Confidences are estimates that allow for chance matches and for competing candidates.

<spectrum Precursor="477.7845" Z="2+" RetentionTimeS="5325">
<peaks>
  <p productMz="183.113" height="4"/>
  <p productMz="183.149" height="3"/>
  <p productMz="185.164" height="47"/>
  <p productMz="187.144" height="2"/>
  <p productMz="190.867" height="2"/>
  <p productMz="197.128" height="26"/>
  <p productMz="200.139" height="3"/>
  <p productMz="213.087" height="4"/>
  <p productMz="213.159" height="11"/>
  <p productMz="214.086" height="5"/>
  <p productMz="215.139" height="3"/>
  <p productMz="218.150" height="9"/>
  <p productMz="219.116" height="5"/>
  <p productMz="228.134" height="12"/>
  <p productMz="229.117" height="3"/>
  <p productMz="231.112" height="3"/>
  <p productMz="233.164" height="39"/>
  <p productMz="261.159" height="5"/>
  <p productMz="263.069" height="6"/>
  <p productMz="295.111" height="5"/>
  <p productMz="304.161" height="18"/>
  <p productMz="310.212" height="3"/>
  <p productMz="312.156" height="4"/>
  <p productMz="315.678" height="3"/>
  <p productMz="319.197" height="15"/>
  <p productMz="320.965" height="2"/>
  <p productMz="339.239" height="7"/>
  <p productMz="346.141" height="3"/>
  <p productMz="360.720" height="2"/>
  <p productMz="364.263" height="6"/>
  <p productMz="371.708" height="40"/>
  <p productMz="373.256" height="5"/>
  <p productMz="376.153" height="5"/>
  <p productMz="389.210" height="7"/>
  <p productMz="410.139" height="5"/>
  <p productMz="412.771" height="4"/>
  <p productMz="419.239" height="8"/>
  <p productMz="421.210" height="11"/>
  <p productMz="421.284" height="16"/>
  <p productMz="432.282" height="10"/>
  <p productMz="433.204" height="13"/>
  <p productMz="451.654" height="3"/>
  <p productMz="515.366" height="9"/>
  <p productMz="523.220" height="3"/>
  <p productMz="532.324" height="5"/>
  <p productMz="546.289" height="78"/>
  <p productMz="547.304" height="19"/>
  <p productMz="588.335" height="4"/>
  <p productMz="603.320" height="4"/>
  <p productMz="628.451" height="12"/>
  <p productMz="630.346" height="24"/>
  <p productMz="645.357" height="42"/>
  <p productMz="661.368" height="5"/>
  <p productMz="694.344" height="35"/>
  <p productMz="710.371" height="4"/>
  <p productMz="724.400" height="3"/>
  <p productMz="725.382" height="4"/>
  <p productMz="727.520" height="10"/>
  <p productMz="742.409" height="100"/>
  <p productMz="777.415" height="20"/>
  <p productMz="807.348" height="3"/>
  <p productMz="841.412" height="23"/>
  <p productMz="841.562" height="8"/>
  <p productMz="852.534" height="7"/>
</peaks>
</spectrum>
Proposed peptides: {"VIPVIEER": 0.99}
Molecular formula: C43H75N11O13 | Theoretical neutral mass: 953.5546 Da | Cleavages seen: 5 of 7 | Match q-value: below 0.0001 | Organism: Chlorobaculum tepidum
Matched peaks: 304.161 [y2+]; 433.204 [y3+]; 546.289 [y4+]; 645.357 [y5+]; 742.409 [y6+]; 371.708 [y6++]; 213.159 [b2+]; 310.212 [b3+]; 724.400 [y6-H2O+]; 725.382 [y6-NH3+]; 185.164 [a2+]; 197.128 [int. PV]
Further peaks fit a co-eluting peptide: LFM[Oxidation]DITAK/2 at m/z 477.75, with 218.150 [y2+]; 261.159 [b2+]; 319.197 [y3+]; 432.282 [y4+]; 523.220 [b4+]; 547.304 [y5+]; 694.344 [y6+]; 841.412 [y7+]

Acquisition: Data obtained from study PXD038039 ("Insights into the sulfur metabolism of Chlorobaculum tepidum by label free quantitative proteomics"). Species of origin: Chlorobaculum tepidum TLS. Sample details: material: whole cell lysate; time: 40 hours post incubation. The digesting enzyme was trypsin. Dissociation method: HCD.